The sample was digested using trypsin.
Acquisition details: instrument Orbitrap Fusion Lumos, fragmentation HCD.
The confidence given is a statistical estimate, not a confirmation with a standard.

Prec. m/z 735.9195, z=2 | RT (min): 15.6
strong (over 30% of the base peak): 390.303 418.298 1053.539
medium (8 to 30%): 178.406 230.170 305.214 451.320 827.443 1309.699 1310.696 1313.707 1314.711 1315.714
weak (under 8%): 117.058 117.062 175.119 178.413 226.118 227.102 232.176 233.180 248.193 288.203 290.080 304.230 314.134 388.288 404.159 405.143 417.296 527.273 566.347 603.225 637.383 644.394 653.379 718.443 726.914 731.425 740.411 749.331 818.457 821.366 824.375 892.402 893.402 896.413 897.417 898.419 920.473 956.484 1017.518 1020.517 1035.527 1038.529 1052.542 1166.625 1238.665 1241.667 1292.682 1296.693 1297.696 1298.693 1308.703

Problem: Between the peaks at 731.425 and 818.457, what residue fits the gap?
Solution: The separation is 87.032, consistent with serine (S) at residue mass 87.032.

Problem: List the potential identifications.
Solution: (tmtpro)-IPESSSDK(tmtpro) [firm]

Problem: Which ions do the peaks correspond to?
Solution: 227.102 (internal-PE), 305.214 (intact tag), 314.134 (internal-PES), 390.303 (a1), 418.298 (b1), 451.320 (y1), 527.273 (y7++), 566.347 (y2), 603.225 (internal-PESSSD), 644.394 (b3), 653.379 (y3), 726.914 (parent-H2O++), 731.425 (b4), 740.411 (y4), 818.457 (b5), 827.443 (y5), 956.484 (y6), 1020.517 (b7), 1035.527 (y7-H2O), 1053.539 (y7)